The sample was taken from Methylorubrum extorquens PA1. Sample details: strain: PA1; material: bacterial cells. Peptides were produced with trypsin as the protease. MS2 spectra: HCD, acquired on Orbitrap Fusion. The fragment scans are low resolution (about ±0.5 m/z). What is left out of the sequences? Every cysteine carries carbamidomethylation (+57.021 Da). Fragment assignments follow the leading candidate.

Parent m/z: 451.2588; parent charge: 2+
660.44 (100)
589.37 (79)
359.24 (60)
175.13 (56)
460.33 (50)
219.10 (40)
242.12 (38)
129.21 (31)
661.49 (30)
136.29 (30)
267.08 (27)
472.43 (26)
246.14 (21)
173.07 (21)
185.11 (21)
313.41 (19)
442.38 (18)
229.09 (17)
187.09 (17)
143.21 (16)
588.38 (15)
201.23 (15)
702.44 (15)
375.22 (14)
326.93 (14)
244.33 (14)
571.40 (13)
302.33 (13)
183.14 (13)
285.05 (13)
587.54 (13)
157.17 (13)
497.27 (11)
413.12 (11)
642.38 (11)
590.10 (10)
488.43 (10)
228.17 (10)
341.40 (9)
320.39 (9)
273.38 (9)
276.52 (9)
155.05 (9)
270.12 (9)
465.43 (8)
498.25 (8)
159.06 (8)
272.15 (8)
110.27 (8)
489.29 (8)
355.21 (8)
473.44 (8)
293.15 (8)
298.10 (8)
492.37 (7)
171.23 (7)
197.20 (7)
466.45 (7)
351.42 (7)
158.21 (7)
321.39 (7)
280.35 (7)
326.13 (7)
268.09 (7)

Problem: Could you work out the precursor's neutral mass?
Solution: 900.503 Da [(m/z − 1.00728) × 2].

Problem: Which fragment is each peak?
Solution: {"y1+ +R": 175.13, "y2+ +A": 246.14, "y3+ +L": 359.24, "y4+ +T": 460.33, "y5+ +E": 589.37, "y6+ +A": 660.44, "b2+ +AG": 129.21, "b3+ +L": 242.12, "y1-H2O+": 157.17, "y2-H2O+": 228.17, "y5-H2O+": 571.40, "y6-H2O+": 642.38, "y6+ isotope": 661.49}

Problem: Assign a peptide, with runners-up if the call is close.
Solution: AGLAETLAR [confident]